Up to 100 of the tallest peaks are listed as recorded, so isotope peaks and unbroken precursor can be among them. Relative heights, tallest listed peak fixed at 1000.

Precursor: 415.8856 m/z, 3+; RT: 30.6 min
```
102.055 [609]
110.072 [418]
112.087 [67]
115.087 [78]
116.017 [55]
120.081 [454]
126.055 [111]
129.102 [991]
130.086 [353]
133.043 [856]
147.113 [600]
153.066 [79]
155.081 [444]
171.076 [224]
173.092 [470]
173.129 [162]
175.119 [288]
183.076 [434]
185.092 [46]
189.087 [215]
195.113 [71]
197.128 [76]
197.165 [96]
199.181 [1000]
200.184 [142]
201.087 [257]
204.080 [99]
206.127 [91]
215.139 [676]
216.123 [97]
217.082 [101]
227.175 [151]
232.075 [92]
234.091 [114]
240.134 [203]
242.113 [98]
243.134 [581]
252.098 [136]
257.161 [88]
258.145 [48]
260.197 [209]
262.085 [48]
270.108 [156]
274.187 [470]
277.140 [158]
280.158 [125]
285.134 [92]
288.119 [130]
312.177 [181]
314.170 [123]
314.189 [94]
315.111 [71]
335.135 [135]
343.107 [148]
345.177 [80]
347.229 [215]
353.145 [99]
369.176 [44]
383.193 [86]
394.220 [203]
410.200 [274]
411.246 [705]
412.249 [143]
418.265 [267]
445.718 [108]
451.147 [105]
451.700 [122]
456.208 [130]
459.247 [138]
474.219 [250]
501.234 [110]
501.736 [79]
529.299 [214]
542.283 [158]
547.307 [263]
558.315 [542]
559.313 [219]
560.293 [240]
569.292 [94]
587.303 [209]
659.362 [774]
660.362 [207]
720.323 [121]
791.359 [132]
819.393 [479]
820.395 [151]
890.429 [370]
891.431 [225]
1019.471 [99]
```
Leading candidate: LLEAC[Carbamidomethyl]TFHRV
Confidence: very high, 99%
Alternatives: none
Molecular formula: C55H88N16O15S
Theoretical neutral mass: 1244.6336 Da
Bond coverage: 7 of 9
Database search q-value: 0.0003
Neutral mass: 1244.635 Da
Order not shown by the fragments: R9-V10
Fragment assignments: 102.055 immonium E, 110.072 immonium H, 112.087 immonium R-NH3, 120.081 immonium F, 133.043 immonium C(cam), 199.181 a(2), 200.184 a(2) iso1, 206.127 y(3)++, 227.175 b(2), 257.161 y(2)-NH3, 274.187 y(2), 314.170 internal LEA, 394.220 y(3)-NH3, 410.200 y(6)++, 411.246 y(3), 412.249 y(3) iso1, 445.718 y(7)++, 501.234 y(8)-H2O++, 501.736 y(8)-H2O++ iso1, 542.283 internal TFHR, 558.315 y(4), 559.313 y(4) iso1, 659.362 y(5), 660.362 y(5) iso1, 819.393 y(6), 820.395 y(6) iso1, 890.429 y(7), 891.431 y(7) iso1, 1019.471 y(8)

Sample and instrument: Organism: Equus caballus. Conditions of this sample: material: synovial fluid; extract: native (no depletion). The enzyme used for digestion was trypsin. Spectra from Q Exactive.